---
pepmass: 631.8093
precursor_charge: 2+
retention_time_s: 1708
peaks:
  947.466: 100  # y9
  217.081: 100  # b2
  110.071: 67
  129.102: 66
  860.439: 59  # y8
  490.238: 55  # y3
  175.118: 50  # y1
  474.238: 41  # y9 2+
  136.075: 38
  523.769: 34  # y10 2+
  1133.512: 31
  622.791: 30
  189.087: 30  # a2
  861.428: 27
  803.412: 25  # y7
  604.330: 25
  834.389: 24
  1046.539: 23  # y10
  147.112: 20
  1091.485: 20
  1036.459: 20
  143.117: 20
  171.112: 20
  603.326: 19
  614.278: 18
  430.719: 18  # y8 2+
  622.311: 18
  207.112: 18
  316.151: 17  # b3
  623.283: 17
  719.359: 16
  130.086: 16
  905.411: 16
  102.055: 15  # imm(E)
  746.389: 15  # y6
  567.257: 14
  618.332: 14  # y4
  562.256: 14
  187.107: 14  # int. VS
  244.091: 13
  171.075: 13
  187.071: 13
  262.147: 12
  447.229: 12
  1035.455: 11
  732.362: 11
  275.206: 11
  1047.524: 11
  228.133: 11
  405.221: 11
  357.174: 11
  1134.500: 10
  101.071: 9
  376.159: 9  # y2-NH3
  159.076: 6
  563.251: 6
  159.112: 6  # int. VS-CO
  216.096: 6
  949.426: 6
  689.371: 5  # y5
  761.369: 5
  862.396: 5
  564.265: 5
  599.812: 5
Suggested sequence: SEVSGGGAKPW[+31.9898]R, fairly confident
Chemical formula: C53H83N17O19 | Calculated mass: 1261.6051 Da | Backbone bonds with an ion: 9 of 11 | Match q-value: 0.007 | Protein's organism: Vibrio cholerae | Observed mass: 1261.604 Da

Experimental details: The specimen is from Vibrio cholerae O1 biovar El Tor str. N16961. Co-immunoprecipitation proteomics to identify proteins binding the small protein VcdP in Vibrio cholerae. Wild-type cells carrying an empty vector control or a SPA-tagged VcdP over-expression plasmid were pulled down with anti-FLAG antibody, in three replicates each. The sample: material: cell lysate immunoprecipitate; genotype: wild type with SPA-tagged vcdP over-expression plasmid; treatment: anti-FLAG pull-down; medium: LB; time: mid-log phase. The peptides come from proteins digested with trypsin. The instrument in this experiment was Q Exactive Plus; ions were fragmented by HCD.